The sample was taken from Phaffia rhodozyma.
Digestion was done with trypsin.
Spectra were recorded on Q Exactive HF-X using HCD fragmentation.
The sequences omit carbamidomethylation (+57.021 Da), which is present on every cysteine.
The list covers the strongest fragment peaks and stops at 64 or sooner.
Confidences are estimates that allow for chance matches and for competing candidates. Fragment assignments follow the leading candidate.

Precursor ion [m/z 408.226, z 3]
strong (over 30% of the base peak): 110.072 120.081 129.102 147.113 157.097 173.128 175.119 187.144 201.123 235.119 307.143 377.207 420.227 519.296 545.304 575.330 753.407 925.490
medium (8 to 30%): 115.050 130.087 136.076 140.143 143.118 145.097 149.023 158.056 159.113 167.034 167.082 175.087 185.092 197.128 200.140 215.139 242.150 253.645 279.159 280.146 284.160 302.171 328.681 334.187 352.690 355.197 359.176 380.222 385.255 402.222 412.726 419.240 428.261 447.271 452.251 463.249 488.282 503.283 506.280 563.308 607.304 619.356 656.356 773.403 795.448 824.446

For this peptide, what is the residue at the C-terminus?
Lysine, symbol K.

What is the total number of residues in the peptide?
The peptide has 11 residues.

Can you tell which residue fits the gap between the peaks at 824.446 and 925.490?
The distance between the peaks is 101.044, which fits the residue mass of threonine (T), 101.048.

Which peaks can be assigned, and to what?
110.07: imm H; 129.10: y1-H2O; 130.09: y1-NH3; 147.11: y1; 157.10: a2; 167.08: b2-H2O; 173.13: SL-CO internal; 185.09: b2; 187.14: LT-CO internal; 197.13: LT-H2O internal; 201.12: SL internal; 215.14: LT internal; 235.12: PH internal; 284.16: SLT-H2O internal; 302.17: SLT internal; 307.14: y2; 328.68: y5²⁺; 334.19: PHV internal; 352.69: b7²⁺; 377.21: y6²⁺; 402.22: b8²⁺; 412.73: y7²⁺; 420.23: y3; 447.27: PHVI internal; 452.25: b5-H2O; 463.25: y8²⁺; 519.30: y4; 563.31: y10²⁺; 607.30: PHVIC internal; 656.36: y5; 753.41: y6; 824.45: y7; 925.49: y8

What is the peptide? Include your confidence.
PSLTAPHVICK
Est. probability: 99%
Could also be: none